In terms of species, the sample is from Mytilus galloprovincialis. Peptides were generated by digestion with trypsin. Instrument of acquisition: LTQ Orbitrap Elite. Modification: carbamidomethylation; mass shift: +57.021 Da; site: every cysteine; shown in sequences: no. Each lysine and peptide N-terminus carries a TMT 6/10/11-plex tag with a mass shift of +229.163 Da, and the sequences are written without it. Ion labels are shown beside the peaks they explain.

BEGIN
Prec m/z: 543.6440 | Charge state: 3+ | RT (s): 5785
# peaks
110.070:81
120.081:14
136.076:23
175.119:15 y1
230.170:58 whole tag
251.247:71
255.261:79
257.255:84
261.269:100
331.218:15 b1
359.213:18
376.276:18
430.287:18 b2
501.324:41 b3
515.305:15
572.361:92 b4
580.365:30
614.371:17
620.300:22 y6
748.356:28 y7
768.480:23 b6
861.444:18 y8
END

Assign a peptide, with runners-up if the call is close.
TVAAPVLQTSEAGR (very strong)

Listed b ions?
b1, b2, b3, b4 and b6.